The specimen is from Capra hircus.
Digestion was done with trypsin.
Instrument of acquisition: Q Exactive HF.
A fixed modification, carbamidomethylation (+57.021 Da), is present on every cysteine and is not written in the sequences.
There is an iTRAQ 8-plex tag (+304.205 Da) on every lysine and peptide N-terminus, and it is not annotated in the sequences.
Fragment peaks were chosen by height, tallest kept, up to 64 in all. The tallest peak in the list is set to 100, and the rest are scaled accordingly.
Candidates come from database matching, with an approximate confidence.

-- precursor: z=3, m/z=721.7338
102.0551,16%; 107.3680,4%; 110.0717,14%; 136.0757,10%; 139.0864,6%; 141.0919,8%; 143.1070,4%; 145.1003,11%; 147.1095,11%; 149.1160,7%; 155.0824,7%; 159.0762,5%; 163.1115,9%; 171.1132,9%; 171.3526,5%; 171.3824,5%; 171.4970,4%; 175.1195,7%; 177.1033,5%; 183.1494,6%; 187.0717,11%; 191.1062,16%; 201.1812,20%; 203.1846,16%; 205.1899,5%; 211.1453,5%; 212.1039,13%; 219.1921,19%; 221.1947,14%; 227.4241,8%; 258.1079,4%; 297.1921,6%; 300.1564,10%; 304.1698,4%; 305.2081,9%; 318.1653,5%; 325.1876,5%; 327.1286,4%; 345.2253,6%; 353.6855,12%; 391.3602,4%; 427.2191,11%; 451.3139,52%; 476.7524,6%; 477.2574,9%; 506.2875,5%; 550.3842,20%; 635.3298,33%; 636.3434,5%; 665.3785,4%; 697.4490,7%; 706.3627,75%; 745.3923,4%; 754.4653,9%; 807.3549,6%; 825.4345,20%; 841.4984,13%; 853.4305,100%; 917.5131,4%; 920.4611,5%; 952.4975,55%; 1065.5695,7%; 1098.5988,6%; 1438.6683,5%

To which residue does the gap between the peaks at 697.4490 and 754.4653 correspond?
Observed 57.0163, residue mass 57.0215, matched to glycine (G).

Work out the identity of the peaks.
ion	m/z
y(1)	451.31
y(2)	550.38
y(3)	697.45
y(4)	754.47
y(5)	841.50
y(8)	1098.60
b(3)	506.29
b(4)	635.33
b(5)	706.36
b(6)	853.43
b(7)	952.50
b(8)	1065.57
a(6)	825.43
AS internal	159.08
LG internal	171.11
GE internal	187.07
GEA internal	258.11
E immonium	102.06
intact tag	305.21

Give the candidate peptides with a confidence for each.
1. SGGEAFVLGEASGFVK 99%

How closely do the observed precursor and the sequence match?
m/z calculated: 721.7350. Resulting error: -1.7 ppm.

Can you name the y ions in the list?
y1, y2, y3, y4, y5 and y8.